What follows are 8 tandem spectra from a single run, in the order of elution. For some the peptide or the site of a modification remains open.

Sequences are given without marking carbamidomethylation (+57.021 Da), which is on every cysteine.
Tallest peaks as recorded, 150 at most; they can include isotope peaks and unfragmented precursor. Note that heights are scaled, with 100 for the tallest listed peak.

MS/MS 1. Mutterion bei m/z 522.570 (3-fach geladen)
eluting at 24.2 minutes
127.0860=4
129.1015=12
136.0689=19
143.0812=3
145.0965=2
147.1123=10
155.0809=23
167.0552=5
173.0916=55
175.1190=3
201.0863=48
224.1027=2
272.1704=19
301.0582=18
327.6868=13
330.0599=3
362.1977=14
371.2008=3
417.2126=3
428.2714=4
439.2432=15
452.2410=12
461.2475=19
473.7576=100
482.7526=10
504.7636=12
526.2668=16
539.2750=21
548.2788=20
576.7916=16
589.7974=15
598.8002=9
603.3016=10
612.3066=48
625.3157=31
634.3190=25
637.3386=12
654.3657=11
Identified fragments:
- 173.0916: a2
- 201.0863: b2
- 634.3190: y12-H3PO4²⁺
- 548.2788: y10-H3PO4²⁺
- 461.2475: y8-H3PO4²⁺
- 272.1704: y2
- 362.1977: y6-H3PO4²⁺
- 327.6868: y5²⁺
- 504.7636: y9-H3PO4²⁺
- 637.3386: y5-NH3
- 654.3657: y5
- 598.8002: y11-H3PO4²⁺
- 428.2714: y3
- 175.1190: y1
Best hit: AEATSSPTS[Phospho]PERPR 0.85 or AEATSSPT[Phospho]SPERPR 0.10 or AEATSS[Phospho]PTSPERPR 0.05
The peaks do not settle the modification site.
Theoretical neutral mass: 1564.6883 Da
Cleavage: one end was not made by the enzyme
Stretches of unproven order: A1-E2, A3-S9, P10-E11

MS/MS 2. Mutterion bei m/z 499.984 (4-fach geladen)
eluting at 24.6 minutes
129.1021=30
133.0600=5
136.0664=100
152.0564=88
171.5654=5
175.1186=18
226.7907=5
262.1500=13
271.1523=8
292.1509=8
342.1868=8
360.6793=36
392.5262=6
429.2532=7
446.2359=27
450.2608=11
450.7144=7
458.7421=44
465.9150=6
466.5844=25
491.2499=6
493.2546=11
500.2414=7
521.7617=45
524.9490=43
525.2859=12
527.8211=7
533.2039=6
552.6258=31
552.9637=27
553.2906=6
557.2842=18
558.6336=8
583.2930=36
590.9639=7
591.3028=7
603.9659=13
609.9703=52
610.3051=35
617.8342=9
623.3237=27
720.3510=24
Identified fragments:
- 521.7617: y10-H3PO4²⁺
- 458.7421: y8²⁺
- 360.6793: y6²⁺
- 583.2930: y5
- 446.2359: y4
- 623.3237: b7
- 720.3510: y6
- 557.2842: y11-H3PO4²⁺
- 175.1186: y1
- 493.2546: y9-H3PO4²⁺
- 271.1523: internal-GGR
- 342.1868: b4
- 292.1509: y5²⁺
Best hit: AGGRPPSYAGS[Phospho]PVHHAAER 0.98
Theoretical neutral mass: 1995.9065 Da
Cleavage: one end was not made by the enzyme
Stretches of unproven order: A1-R4, P5-S7, Y8-S11, P12-V13, A16-E18

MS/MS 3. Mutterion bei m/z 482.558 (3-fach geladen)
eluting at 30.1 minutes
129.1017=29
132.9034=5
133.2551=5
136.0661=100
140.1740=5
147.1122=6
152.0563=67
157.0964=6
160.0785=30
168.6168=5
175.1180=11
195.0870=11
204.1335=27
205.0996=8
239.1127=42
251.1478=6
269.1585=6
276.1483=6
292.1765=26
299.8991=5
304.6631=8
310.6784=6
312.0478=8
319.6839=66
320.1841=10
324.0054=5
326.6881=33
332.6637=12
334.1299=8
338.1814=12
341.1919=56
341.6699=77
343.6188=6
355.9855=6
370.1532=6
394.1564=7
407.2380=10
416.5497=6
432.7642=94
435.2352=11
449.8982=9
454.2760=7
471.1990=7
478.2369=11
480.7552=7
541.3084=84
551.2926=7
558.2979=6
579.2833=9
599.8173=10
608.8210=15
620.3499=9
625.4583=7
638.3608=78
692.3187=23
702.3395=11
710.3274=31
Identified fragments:
- 541.3084: y5
- 638.3608: y6
- 319.6839: y6²⁺
- 341.1919: y3
- 710.3274: b7-H3PO4
- 129.1017: y1-H2O
- 204.1335: y2
- 608.8210: y12-H3PO4²⁺
- 338.1814: internal-HTV
- 435.2352: internal-PSLH
- 320.1841: y6²⁺+i
- 620.3499: y6-H2O
- 449.8982: parent-H3PO4³⁺
- 205.0996: a2
- 471.1990: b4
- 454.2760: y4
- 558.2979: y11-H3PO4²⁺
- 370.1532: b3
- 310.6784: y6-H2O²⁺
- 147.1122: y1
Best hit: MTHTVS[Phospho]APSLHGK 0.95 or MTHT[Phospho]VSAPSLHGK 0.05
The peaks do not settle the modification site.
Theoretical neutral mass: 1444.6534 Da
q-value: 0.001
Cleavage: one end was not made by the enzyme
Stretches of unproven order: M1-H3, V5-A7

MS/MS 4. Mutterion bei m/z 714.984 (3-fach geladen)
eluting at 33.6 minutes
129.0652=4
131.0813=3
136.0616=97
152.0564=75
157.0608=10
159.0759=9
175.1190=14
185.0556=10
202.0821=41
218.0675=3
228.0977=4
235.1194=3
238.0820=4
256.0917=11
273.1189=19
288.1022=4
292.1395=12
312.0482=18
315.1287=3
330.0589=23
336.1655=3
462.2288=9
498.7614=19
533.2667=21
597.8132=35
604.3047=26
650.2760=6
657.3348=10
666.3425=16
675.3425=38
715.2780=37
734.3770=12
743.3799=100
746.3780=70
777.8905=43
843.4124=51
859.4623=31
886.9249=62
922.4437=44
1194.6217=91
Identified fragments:
- 743.3799: y15²⁺
- 1194.6217: y12
- 746.3780: y8
- 886.9249: y18-H3PO4²⁺
- 843.4124: y17-H3PO4²⁺
- 922.4437: y19-H3PO4²⁺
- 777.8905: y16-H3PO4²⁺
- 202.0821: b2
- 675.3425: y7
- 597.8132: y12²⁺
- 859.4623: y9
- 604.3047: y6
- 533.2667: y5
- 498.7614: y10²⁺
- 273.1189: b3
- 666.3425: y13²⁺
- 175.1190: y1
- 292.1395: internal-PGH
- 734.3770: y15-H2O²⁺
- 256.0917: b3-NH3
- 185.0556: b2-NH3
- 657.3348: y7-H2O
- 462.2288: y4
- 159.0759: internal-SA
- 336.1655: internal-HPT
- 235.1194: internal-HP
- 131.0813: internal-SA-CO
Best hit: NSASMS[Phospho]PGHPTHLAAAASAER 0.99
Theoretical neutral mass: 2141.9314 Da
Cleavage: one end was not made by the enzyme
Stretches of unproven order: N1-S2, S4-S6, P7-G8, P10-T11, S18-E20

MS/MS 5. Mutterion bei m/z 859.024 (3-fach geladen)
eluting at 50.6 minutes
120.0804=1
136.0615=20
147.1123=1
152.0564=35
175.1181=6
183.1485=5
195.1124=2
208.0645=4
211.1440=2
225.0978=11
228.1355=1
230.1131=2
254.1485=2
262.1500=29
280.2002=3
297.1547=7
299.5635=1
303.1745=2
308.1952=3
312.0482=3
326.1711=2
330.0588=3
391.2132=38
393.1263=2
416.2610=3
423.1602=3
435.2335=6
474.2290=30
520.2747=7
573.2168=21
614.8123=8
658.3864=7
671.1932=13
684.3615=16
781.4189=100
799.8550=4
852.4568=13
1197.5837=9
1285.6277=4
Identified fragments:
- 781.4189: y7
- 391.2132: y7²⁺
- 474.2290: y4
- 262.1500: y2
- 684.3615: y6
- 671.1932: b5-H3PO4
- 852.4568: y8
- 1197.5837: y12
- 520.2747: internal-PPIPD
- 175.1181: y1
- 183.1485: internal-PI-CO
- 308.1952: internal-PPI
- 393.1263: b3-H3PO4
- 326.1711: internal-IPD
- 211.1440: internal-PI
- 195.1124: internal-PP
- 228.1355: internal-GLG
Best hit: S[Phospho]RS[Phospho]PT[Phospho]PPSSAGLGSNSAPPIPDSR 0.65 or S[Phospho]RS[Phospho]PTPPSS[Phospho]AGLGSNSAPPIPDSR 0.10 or S[Phospho]RS[Phospho]PTPPS[Phospho]SAGLGSNSAPPIPDSR 0.10 or other 0.15
The peaks do not settle the modification site.

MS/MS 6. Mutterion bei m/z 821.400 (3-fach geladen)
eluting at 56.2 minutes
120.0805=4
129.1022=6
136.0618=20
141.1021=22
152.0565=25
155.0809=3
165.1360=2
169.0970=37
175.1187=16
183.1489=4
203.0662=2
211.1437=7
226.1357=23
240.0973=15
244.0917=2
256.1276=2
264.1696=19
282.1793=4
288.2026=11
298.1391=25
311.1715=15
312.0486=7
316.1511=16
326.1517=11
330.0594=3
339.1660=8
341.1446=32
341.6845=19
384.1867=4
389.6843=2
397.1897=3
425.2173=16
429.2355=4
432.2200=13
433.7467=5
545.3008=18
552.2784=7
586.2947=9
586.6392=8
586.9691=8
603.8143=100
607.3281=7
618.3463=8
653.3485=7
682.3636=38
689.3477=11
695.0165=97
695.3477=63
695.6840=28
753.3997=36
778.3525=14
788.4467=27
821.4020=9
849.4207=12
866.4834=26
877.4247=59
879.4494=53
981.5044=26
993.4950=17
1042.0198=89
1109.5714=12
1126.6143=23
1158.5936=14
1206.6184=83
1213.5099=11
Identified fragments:
- 603.8143: y10²⁺
- 1042.0198: y19-H3PO4²⁺
- 1206.6184: y10
- 879.4494: y16-H3PO4²⁺
- 682.3636: y5
- 169.0970: b2
- 753.3997: y6
- 341.1446: internal-PQD
- 981.5044: y8
- 866.4834: y7
- 141.1021: a2
- 264.1696: b3-H2O
- 341.6845: y5²⁺
- 545.3008: y4
- 993.4950: y18-H3PO4²⁺
- 175.1187: y1
- 1158.5936: b12-H3PO4
- 432.2200: y3
- 1109.5714: y9
- 326.1517: internal-PPM
- 821.4020: parent³⁺
- 607.3281: b6
- 653.3485: y11²⁺
- 211.1437: internal-PL
- 433.7467: y7²⁺
- 183.1489: internal-PL-CO
- 282.1793: b3
- 384.1867: internal-PASQ
- 397.1897: internal-PMPA
- 256.1276: internal-PAS
- 244.0917: internal-QD
Best hit: APLPPMPASQS[Phospho]VPQDLAHIQER 0.50 or APLPPMPAS[Phospho]QSVPQDLAHIQER 0.50
The peaks do not settle the modification site.

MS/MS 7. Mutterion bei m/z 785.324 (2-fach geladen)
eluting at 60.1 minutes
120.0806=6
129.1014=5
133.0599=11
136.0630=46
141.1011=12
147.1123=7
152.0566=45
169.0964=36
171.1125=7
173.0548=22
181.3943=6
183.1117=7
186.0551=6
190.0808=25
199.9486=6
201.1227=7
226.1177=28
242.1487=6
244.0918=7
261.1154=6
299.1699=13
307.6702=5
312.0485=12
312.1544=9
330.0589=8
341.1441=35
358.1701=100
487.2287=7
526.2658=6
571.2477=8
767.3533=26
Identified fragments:
- 358.1701: y4
- 169.0964: internal-PA
- 341.1441: y4-NH3
- 226.1177: internal-PAG
- 190.0808: y2
- 173.0548: y2-NH3
- 299.1699: internal-AIN
- 141.1011: internal-PA-CO
- 133.0599: y1
- 244.0918: y3-NH3
- 487.2287: b5
- 261.1154: y3
- 242.1487: b3
- 120.0806: immonium F
Best hit: GAINMGDAFS[Phospho]PAPAGN 0.90
Theoretical neutral mass: 1568.6331 Da
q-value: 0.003
Cleavage: one end was not made by the enzyme
Stretches of unproven order: G1-I3, N4-M5, G6-A12

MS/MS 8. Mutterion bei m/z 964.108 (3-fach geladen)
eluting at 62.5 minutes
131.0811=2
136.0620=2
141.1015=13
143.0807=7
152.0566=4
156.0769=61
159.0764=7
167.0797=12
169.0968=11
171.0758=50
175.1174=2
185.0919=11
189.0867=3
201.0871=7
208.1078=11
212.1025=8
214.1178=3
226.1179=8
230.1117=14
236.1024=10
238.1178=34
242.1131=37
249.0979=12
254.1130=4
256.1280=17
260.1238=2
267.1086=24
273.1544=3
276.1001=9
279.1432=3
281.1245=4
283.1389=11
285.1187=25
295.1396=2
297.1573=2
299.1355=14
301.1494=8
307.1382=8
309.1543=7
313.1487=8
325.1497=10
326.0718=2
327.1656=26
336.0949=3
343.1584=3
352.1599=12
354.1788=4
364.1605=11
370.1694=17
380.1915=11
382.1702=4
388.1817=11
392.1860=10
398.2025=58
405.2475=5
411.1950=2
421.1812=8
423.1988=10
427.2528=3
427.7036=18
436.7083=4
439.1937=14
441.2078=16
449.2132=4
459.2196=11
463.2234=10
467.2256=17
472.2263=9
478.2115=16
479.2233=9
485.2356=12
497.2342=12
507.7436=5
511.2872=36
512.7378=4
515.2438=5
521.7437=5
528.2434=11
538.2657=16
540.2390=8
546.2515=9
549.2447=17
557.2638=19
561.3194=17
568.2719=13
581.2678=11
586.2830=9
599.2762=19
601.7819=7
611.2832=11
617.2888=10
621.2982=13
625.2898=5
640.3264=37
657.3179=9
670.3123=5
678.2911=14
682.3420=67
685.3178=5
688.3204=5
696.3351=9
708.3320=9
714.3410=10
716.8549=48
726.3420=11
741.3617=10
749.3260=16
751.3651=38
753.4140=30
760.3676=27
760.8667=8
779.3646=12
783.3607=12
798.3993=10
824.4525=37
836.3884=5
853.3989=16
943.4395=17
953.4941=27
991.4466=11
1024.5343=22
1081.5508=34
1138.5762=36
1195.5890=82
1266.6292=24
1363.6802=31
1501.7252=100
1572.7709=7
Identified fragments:
- 1195.5890: y12
- 682.3420: y14²⁺
- 156.0769: y1
- 398.2025: y3
- 171.0758: b2-H2O
- 716.8549: y15-H3PO4²⁺
- 640.3264: y5
- 242.1131: b3-H2O
- 824.4525: y7
- 1138.5762: y11
- 511.2872: y4
- 238.1178: internal-APS-H2O
- 1081.5508: y10
- 1363.6802: y14
- 753.4140: y6
- 760.3676: y16-H3PO4²⁺
- 953.4941: y8
- 327.1656: internal-APSA
- 285.1187: y2
- 1266.6292: y13
- 267.1086: y2-H2O
- 1024.5343: y9
- 256.1280: internal-APS
- 230.1117: internal-SAA
- 568.2719: b7-H2O
- 141.1015: internal-AP-CO
- 497.2342: b6-H2O
- 485.2356: internal-PSAAAS
- 167.0797: internal-PS-H2O
- 380.1915: y3-H2O
- 283.1389: internal-PAGG
- 185.0919: internal-PS
- 726.3420: b9-H2O
- 169.0968: internal-AP
- 657.3179: b8
- 586.2830: b7
- 212.1025: internal-SAA-H2O
- 301.1494: internal-SAAA
- 226.1179: internal-PAG
- 760.8667: y16-H3PO4²⁺+i
- 159.0764: internal-SA
- 201.0871: internal-AE
- 143.0807: internal-AA
- 515.2438: b6
- 336.0949: internal-S[Phospho]PA
- 189.0867: b2
- 214.1178: internal-AAA
- 427.2528: internal-ALEL
- 411.1950: internal-PAGGGA
- 326.0718: internal-ASS[Phospho]
- 260.1238: b3
- 131.0811: internal-SA-CO
Best hit: STAPSAAASASASAAASS[Phospho]PAGGGAEALELLEH 0.55 or STAPSAAAS[Phospho]ASASAAASSPAGGGAEALELLEH 0.15 or STAPSAAASAS[Phospho]ASAAASSPAGGGAEALELLEH 0.15 or STAPSAAASASAS[Phospho]AAASSPAGGGAEALELLEH 0.05
The peaks do not settle the modification site.

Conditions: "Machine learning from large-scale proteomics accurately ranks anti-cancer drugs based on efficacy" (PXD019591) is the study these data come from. The sample analysed here came from Homo sapiens. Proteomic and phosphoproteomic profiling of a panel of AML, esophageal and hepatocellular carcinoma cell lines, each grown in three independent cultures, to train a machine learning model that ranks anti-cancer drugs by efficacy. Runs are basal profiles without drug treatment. Experimental condition: material: cancer cell line. Protease for the digest: trypsin. Instrument of acquisition: Q Exactive Plus.